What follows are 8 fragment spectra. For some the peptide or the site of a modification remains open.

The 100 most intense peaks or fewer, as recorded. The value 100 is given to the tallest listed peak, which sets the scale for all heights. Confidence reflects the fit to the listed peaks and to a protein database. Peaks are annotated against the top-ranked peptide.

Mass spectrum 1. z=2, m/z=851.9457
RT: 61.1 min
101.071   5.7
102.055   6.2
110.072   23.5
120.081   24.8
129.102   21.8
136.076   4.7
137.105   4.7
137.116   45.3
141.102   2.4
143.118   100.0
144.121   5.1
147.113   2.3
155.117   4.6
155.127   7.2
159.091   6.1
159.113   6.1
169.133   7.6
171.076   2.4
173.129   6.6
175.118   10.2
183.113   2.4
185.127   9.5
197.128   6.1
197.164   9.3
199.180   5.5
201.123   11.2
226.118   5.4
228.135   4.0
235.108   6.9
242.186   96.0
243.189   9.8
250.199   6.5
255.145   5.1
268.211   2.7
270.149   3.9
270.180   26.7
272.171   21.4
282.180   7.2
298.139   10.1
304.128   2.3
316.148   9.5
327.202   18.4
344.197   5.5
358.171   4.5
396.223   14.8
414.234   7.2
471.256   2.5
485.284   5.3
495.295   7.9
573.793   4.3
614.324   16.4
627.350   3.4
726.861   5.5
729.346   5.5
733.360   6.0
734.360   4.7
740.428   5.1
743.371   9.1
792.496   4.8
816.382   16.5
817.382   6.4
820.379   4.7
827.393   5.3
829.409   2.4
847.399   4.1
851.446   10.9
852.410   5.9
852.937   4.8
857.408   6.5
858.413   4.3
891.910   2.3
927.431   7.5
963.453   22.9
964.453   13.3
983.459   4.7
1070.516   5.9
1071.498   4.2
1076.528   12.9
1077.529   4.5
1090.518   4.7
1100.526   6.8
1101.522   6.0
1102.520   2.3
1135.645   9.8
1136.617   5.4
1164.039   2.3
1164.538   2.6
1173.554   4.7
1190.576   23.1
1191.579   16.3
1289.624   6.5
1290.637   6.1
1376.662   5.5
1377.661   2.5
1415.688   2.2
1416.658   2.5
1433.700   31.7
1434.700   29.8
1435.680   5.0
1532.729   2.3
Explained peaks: 175.118 (y1) | 272.171 (y2) | 485.284 (y4) | 614.324 (y5) | 729.346 (y6) | 816.382 (y7) | 963.453 (y8) | 1076.528 (y9) | 1190.576 (y10) | 1376.662 (y12) | 1433.700 (y13) | 270.180 (b2) | 327.202 (b3) | 414.234 (b4) | 627.350 (b6) | 740.428 (b7) | 255.145 (y2-NH3) | 1173.554 (y10-NH3) | 1415.688 (y13-H2O) | 1416.658 (y13-NH3) | 396.223 (b4-H2O) | 495.295 (b5-H2O) | 143.118 (a1) | 242.186 (a2) | 169.133 (int VP-CO) | 197.128 (int VP) | 228.135 (int NL) | 235.108 (int FS) | 358.171 (int GSVN) | 102.055 (imm E) | 120.081 (imm F) | 144.121 (a1 isotope) | 243.189 (a2 isotope) | 817.382 (y7 isotope) | 964.453 (y8 isotope) | 1077.529 (y9 isotope) | 1191.579 (y10 isotope) | 1377.661 (y12 isotope) | 1434.700 (y13 isotope)
Ranking: {"(cam)-LVGSVNLFSDENVPR": "70%", "another sequence or form": "30%"}

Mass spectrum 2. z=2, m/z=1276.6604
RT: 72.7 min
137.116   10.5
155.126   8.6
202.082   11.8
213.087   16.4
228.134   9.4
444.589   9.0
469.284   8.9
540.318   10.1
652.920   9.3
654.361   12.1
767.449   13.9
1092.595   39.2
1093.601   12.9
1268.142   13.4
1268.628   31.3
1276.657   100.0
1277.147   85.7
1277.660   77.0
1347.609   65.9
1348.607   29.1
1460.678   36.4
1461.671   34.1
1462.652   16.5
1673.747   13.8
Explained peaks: 155.126 (y1) | 469.284 (y4) | 540.318 (y5) | 654.361 (y6) | 767.449 (y7) | 1092.595 (y10) | 1347.609 (b11) | 1460.678 (b12) | 137.116 (y1-H2O) | 1268.142 (precursor-NH3++) | 202.082 (int SN) | 213.087 (int PD) | 228.134 (int LN) | 1093.601 (y10 isotope) | 1348.607 (b11 isotope) | 1461.671 (b12 isotope)
Ranking: {"ER(+10)QQFEGYGLEIPDILNASNLK(+8)": "90%"}
Modified residues: a heavy SILAC label on R2 and a heavy SILAC label on K22

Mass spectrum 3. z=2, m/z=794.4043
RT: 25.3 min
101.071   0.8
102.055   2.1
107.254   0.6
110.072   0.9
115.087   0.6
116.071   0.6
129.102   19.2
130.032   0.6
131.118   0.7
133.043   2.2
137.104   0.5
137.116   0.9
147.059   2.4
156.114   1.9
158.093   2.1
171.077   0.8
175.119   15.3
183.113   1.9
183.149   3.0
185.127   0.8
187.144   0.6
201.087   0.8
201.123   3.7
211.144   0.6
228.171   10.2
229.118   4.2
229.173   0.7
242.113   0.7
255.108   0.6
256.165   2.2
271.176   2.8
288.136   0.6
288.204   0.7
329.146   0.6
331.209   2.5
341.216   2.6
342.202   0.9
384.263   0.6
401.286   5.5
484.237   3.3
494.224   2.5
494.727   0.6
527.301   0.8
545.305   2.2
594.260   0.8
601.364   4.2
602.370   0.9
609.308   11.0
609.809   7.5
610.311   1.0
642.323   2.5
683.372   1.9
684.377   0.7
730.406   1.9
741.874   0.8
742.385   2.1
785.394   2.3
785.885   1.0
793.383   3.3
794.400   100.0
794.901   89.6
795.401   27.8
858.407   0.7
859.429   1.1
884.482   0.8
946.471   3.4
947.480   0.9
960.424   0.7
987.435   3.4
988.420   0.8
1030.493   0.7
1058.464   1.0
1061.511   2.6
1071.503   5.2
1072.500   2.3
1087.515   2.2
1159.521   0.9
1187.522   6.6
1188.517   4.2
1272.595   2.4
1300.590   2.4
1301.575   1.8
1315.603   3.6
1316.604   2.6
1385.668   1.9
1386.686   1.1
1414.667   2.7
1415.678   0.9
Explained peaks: 175.119 (y1) | 288.204 (y2) | 401.286 (y3) | 601.364 (y5) | 730.406 (y6) | 946.471 (y8) | 1061.511 (y9) | 609.308 (y10++) | 256.165 (b2) | 527.301 (b4) | 642.323 (b5) | 858.407 (b7) | 987.435 (b8) | 494.224 (b8++) | 1058.464 (b9) | 1187.522 (b10) | 594.260 (b10++) | 1300.590 (b11) | 158.093 (y1-NH3) | 271.176 (y2-NH3) | 384.263 (y3-NH3) | 1315.603 (y11-NH3) | 1414.667 (y12-NH3) | 129.102 (a1) | 228.171 (a2) | 1159.521 (a10) | 785.394 (precursor-H2O++) | 785.885 (precursor-NH3++) | 794.400 (precursor++) | 201.087 (int EA) | 102.055 (imm E) | 229.173 (a2 isotope) | 494.727 (b8++ isotope) | 602.370 (y5 isotope) | 609.809 (y10++ isotope) | 610.311 (y10++ 2nd isotope) | 794.901 (precursor++ isotope) | 795.401 (precursor++ 2nd isotope) | 947.480 (y8 isotope) | 1188.517 (b10 isotope) | 1316.604 (y11-NH3 isotope) | 1415.678 (y12-NH3 isotope)
Ranking: {"(cam)-VVDRDSEEAEIIR": "60%", "another sequence or form": "40%"}

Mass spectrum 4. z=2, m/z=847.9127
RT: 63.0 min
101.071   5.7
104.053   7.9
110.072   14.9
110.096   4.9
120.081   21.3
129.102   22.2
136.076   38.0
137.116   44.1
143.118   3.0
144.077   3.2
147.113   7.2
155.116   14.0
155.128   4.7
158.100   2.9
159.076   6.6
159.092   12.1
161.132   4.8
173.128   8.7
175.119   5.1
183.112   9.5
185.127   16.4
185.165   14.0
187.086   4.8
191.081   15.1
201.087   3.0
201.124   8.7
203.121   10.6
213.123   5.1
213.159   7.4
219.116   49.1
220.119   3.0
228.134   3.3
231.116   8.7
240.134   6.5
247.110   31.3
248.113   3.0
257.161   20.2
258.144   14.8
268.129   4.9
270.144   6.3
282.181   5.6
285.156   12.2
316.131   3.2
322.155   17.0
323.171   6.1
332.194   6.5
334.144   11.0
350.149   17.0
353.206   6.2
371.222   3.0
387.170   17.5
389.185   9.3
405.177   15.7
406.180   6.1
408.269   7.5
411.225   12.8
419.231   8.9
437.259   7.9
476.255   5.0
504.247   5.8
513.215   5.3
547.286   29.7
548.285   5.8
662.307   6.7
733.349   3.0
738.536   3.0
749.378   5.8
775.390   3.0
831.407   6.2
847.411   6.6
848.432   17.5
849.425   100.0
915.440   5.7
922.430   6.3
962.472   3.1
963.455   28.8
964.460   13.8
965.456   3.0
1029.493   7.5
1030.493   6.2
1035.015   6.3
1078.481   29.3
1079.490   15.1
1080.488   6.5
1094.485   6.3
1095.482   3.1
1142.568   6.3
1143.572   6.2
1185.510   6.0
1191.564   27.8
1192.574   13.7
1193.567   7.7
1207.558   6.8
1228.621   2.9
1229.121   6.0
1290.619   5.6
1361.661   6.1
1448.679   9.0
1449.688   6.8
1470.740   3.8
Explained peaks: nothing assigned
Ranking: not identified

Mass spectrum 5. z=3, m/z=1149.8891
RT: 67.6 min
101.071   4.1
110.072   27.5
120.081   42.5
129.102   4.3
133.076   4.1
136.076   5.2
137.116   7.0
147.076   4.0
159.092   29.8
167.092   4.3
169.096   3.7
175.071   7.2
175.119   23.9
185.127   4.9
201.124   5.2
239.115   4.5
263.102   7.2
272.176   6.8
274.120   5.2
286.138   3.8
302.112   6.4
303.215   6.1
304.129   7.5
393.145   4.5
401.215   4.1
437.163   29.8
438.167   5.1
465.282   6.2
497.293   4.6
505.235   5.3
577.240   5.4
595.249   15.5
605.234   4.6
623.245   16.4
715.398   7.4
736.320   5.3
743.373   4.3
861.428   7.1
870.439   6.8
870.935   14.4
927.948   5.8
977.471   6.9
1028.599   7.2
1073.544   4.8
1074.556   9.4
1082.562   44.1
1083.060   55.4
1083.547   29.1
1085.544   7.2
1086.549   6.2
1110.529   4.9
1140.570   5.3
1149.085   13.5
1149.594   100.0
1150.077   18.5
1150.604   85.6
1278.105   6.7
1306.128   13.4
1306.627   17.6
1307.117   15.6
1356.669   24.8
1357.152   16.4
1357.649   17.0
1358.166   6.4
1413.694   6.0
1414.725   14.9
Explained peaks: 175.119 (y1) | 303.215 (y2) | 497.293 (y3) | 715.398 (y5) | 1028.599 (y8) | 1414.725 (y12) | 870.439 (y15++) | 927.948 (y16++) | 977.471 (y17++) | 1082.562 (y19++) | 1306.128 (y24++) | 1356.669 (y25++) | 175.071 (b2) | 437.163 (b4) | 623.245 (b5) | 736.320 (b6) | 861.428 (y15-H2O++) | 1073.544 (y19-H2O++) | 304.129 (b3-H2O) | 605.234 (b5-H2O) | 147.076 (a2) | 595.249 (a5) | 201.124 (int SL) | 239.115 (int HT) | 263.102 (int FD) | 274.120 (int DW-CO) | 286.138 (int TSP) | 302.112 (int DW) | 401.215 (int WLT) | 110.072 (imm H) | 120.081 (imm F) | 159.092 (imm W) | 438.167 (b4 isotope) | 1083.060 (y19++ isotope) | 1306.627 (y24++ isotope)
Ranking: {"SSFDWLTGSSTDPLVDHTSPSSDSLLFAH(cam)KR": "35%", "another sequence or form": "65%"}

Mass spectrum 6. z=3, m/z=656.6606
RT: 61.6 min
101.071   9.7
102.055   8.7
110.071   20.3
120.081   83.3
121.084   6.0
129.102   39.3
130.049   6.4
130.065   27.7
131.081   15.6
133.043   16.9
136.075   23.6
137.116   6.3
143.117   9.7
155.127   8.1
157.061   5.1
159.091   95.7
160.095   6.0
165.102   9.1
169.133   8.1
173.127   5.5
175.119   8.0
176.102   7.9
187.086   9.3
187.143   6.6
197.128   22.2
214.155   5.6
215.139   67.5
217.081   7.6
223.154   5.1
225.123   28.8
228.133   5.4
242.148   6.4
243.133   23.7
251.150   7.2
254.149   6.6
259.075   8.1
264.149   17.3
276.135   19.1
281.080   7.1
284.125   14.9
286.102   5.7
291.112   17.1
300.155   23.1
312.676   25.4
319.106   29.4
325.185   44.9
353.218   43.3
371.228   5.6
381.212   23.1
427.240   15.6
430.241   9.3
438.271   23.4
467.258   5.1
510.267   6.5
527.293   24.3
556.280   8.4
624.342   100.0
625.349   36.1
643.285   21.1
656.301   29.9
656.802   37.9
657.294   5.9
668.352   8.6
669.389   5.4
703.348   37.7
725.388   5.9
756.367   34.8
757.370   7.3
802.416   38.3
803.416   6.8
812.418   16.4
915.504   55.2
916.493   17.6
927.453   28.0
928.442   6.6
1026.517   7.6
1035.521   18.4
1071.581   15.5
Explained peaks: 175.119 (y1) | 430.241 (y4) | 527.293 (y5) | 264.149 (y5++) | 624.342 (y6) | 312.676 (y6++) | 725.388 (y7) | 812.418 (y8) | 927.453 (y9) | 1026.517 (y10) | 319.106 (b2) | 643.285 (b5) | 756.367 (b6) | 510.267 (y5-NH3) | 131.081 (a1) | 291.112 (a2) | 325.185 (int PVQ) | 438.271 (int PVQL) | 101.071 (imm Q) | 133.043 (imm C(cam)) | 159.091 (imm W) | 160.095 (imm W isotope) | 625.349 (y6 isotope) | 757.370 (b6 isotope)
Ranking: {"(cam)-TC(cam)PVQLWVDSTPPPGTR": "85%", "another sequence or form": "15%"}
Modified residues: carbamidomethylation on the N-terminus and carbamidomethylation on C2

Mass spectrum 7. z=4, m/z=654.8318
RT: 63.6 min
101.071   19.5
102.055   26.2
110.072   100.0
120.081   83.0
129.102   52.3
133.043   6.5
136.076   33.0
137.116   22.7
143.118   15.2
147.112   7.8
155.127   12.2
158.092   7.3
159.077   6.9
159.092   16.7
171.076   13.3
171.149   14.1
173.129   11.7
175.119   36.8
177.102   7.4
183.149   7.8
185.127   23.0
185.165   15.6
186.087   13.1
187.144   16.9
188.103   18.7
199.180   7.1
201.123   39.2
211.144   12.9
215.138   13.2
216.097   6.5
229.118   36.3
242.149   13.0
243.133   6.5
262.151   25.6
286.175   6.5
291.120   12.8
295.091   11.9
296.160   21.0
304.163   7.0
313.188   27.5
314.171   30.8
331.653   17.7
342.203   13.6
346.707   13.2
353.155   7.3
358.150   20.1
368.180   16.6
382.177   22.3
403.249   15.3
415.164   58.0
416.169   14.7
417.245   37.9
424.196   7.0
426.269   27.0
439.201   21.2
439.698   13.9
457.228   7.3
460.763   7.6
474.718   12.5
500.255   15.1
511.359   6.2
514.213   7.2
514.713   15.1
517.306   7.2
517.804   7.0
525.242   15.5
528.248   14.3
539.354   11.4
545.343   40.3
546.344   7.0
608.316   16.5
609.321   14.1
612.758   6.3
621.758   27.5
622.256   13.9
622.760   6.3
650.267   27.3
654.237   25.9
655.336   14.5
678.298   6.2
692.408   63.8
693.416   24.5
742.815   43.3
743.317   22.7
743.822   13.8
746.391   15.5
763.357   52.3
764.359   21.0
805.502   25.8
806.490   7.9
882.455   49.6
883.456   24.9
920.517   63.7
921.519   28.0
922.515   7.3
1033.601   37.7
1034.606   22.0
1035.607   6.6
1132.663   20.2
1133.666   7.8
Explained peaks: nothing assigned
Ranking: no reliable match

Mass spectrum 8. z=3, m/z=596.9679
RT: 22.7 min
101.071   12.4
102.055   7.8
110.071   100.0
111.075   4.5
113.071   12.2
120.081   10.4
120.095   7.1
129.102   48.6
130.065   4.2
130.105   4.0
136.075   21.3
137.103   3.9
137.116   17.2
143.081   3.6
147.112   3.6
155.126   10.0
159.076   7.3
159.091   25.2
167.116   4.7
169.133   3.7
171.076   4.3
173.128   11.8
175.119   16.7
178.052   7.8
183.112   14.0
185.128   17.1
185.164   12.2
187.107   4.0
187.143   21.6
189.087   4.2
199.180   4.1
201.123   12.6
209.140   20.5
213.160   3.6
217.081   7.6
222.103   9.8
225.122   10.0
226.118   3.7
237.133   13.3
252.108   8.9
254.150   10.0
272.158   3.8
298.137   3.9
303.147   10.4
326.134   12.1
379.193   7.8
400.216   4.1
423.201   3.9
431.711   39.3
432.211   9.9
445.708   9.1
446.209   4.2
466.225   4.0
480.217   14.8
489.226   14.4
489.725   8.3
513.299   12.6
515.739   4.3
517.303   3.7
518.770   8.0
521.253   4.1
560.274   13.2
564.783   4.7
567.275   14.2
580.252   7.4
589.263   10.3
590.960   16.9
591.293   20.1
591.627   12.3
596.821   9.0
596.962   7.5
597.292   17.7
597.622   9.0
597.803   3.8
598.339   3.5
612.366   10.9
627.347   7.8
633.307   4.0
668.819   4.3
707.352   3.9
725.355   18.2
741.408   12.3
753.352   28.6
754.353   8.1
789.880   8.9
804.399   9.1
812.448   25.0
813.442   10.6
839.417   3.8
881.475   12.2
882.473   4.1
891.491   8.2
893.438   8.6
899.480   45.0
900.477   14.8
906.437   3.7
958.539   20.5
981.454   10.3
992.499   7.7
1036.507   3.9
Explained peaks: 185.128 (y1) | 272.158 (y2) | 400.216 (y3) | 513.299 (y4) | 612.366 (y5) | 741.408 (y6) | 812.448 (y7) | 899.480 (y8) | 518.770 (y9++) | 379.193 (b3) | 466.225 (b4) | 567.275 (b5) | 753.352 (b6) | 445.708 (b7++) | 489.226 (b8++) | 589.263 (b10++) | 167.116 (y1-H2O) | 254.150 (y2-H2O) | 881.475 (y8-H2O) | 480.217 (b8-H2O++) | 515.739 (b9-H2O++) | 580.252 (b10-H2O++) | 725.355 (a6) | 590.960 (precursor-H2O+++) | 591.293 (precursor-NH3+++) | 596.962 (precursor+++) | 159.076 (int SA) | 171.076 (int ST-H2O) | 185.164 (int VI-CO) | 189.087 (int ST) | 213.160 (int VI) | 101.071 (imm Q) | 102.055 (imm E) | 110.071 (imm H) | 159.091 (imm W) | 111.075 (imm H isotope) | 446.209 (b7++ isotope) | 489.725 (b8++ isotope) | 591.627 (precursor-NH3+++ isotope) | 754.353 (b6 isotope) | 882.473 (y8-H2O isotope) | 900.477 (y8 isotope)
Ranking: {"R(+10)PDSTWHSAEVIQSR(+10)": "99%"}
Modified residues: a heavy SILAC label on R1 and a heavy SILAC label on R15

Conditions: The sample was obtained from Homo sapiens. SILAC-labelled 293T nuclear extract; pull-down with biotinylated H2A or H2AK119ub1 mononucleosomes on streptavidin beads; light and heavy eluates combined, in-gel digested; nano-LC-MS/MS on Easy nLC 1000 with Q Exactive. Conditions of this sample: strain: HEK293T; material: nuclear extract pull-down; extract: mononucleosome pull-down, in-gel digest; bait: H2AK119ub1 mononucleosome and unmodified H2A mononucleosome mixed. Digestion: trypsin. MS2 spectra: HCD, acquired on Q Exactive.